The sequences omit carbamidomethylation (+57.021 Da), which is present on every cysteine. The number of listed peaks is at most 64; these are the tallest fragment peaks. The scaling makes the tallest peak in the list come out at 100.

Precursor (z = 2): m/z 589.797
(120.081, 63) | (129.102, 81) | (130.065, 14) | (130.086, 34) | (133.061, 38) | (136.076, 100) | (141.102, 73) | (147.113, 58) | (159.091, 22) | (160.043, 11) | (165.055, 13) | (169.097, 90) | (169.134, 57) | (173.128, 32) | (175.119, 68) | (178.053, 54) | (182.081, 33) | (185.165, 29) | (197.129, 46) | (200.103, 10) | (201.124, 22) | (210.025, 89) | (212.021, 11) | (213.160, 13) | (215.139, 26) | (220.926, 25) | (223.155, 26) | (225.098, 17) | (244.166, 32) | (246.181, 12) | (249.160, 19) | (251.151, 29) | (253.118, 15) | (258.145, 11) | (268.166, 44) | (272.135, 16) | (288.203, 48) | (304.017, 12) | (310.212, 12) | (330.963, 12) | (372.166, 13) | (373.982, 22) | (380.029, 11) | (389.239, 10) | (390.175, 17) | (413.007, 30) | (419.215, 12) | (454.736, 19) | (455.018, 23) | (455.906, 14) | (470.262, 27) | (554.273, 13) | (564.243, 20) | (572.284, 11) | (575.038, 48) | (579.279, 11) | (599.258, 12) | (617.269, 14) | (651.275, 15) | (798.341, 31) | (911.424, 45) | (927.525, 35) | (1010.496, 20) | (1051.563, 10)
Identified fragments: y1 at 182.081; y2 at 253.118; y5 at 564.243; y6 at 651.275; y7 at 798.341; y8 at 911.424; y9 at 1010.496; y10++ at 554.273; b2 at 169.097; b3 at 268.166; b9-H2O++ at 454.736; a2 at 141.102; int(PVI) at 310.212; int(FSH) at 372.166; imm(F) at 120.081; imm(Y) at 136.076
Putative peptide: APVIFSHSSAY
Conf.: 99%
Other candidates: none close
Theoretical neutral mass: 1177.5768 Da | Share of listed intensity explained: 32% | Cleavages seen: 8 of 10 | Termini: one end was not made by the enzyme | Residues whose order the peaks leave open: H7-S9

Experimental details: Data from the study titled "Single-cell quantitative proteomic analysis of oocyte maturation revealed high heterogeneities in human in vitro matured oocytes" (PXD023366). Derived from Homo sapiens. Recorded for this sample: material: oocyte (single cell); time: germinal vesicle stage; treatment: none (immature). Enzyme: trypsin. Instrument: Q Exactive HF, HCD.